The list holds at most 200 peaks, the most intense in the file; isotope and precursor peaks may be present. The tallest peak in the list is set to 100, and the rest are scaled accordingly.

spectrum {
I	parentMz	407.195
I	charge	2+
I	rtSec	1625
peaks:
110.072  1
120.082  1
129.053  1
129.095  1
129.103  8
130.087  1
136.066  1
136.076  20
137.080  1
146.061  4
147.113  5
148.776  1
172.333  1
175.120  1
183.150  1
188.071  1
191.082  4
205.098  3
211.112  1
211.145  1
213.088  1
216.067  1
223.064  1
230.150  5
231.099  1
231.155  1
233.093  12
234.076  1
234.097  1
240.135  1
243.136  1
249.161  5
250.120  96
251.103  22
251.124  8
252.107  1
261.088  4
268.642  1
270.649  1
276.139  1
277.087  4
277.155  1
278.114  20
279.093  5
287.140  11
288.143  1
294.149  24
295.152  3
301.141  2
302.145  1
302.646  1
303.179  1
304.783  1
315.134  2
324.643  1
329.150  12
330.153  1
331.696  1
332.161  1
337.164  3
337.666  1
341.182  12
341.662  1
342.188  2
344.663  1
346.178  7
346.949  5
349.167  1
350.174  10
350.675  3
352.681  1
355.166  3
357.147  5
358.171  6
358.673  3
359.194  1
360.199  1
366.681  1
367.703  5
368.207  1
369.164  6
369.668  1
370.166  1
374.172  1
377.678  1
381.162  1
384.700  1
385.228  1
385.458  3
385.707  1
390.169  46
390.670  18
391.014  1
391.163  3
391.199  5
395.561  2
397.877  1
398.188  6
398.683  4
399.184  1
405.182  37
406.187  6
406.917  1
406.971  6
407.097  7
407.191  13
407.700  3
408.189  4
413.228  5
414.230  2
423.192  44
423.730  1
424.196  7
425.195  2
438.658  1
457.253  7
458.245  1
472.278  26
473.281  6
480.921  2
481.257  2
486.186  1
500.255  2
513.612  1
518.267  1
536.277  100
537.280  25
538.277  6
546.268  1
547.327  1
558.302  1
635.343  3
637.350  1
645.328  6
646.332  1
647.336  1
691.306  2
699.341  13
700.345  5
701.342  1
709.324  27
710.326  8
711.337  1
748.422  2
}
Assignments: 147.113 is y1 +K | 294.149 is y2 +M[Oxidation] | 423.192 is y3 +E | 536.277 is y4 +I | 268.642 is y4²⁺ | 699.341 is y5 +Y | 350.174 is y5²⁺ | 278.114 is b2 +NY | 391.199 is b3 +I | 129.103 is y1-H2O | 130.087 is y1-NH3 | 230.150 is y2-CH4SO | 276.139 is y2-H2O | 359.194 is y3-CH4SO | 405.182 is y3-H2O | 472.278 is y4-CH4SO | 518.267 is y4-H2O | 635.343 is y5-CH4SO | 341.662 is y5-NH3²⁺ | 261.088 is b2-NH3 | 374.172 is b3-NH3 | 250.120 is a2 | 398.188 is precursor-H2O²⁺ | 398.683 is precursor-NH3²⁺ | 243.136 is int. IE | 249.161 is int. YI-CO | 277.087 is int. EM[Oxidation] | 277.155 is int. YI | 390.169 is int. IEM[Oxidation] | 136.076 is imm(Y) | 137.080 is imm(Y) isotope | 231.155 is y2-CH4SO isotope | 251.124 is a2 isotope | 295.152 is y2 isotope | 350.675 is y5²⁺ isotope | 399.184 is precursor-NH3²⁺ isotope | 406.187 is y3-H2O isotope | 424.196 is y3 isotope | 473.281 is y4-CH4SO isotope | 537.280 is y4 isotope | 700.345 is y5 isotope | 701.342 is y5 2nd isotope
Proposed peptide: NYIEM[Oxidation]K
ID confidence: moderate, 80%
Lower-ranked matches: NYLEM[Oxidation]K, very weak, 15%
Mass alone cannot separate the I and L versions.
Measured neutral mass: 812.375 Da

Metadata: Sample: Homo sapiens. Proteins were cut into peptides with trypsin. The experiment used HCD for fragmentation.